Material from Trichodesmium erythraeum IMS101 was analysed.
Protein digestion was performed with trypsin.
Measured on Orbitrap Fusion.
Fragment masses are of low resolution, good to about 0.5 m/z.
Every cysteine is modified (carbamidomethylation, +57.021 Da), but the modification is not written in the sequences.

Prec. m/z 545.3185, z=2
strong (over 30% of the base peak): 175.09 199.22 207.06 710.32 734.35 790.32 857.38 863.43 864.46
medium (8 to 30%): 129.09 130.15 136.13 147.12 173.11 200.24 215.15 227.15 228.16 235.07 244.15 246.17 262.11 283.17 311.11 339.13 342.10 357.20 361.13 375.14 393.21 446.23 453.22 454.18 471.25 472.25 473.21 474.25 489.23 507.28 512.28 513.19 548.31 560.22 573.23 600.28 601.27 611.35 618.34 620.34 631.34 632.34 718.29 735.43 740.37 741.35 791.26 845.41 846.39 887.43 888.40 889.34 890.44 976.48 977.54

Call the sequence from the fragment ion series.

The precursor has m/z 545.3185 and charge 2+, which gives a neutral mass of 1088.622 Da.

y series, read from the C-terminus, starting from water plus a proton (19.018):
y1 147.12: +128.10 = K/Q
y2 246.17: +99.05 = V
y3 393.21: +147.04 = F
y4 507.28: +114.07 = N
y5 620.34: +113.06 = L/I
y6 734.35: +114.01 = N
y7 863.43: +129.08 = E
y8 976.48: +113.05 = L/I
What is left from the last y ion to MH+: 113.15 = L/I

The sequence assigned to this spectrum is IIENINFVK, and its computed mass is 1088.623 Da. These steps cannot tell L from I or K from Q.

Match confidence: 99%
Labelled peaks:
- 147.12: y1
- 246.17: y2
- 393.21: y3
- 507.28: y4
- 620.34: y5
- 734.35: y6
- 863.43: y7
- 976.48: y8
- 227.15: b2
- 129.09: y1-H2O
- 845.41: y7-H2O
- 453.22: b4-NH3
- 199.22: a2
- 735.43: y6 isotope
- 864.46: y7 isotope
- 977.54: y8 isotope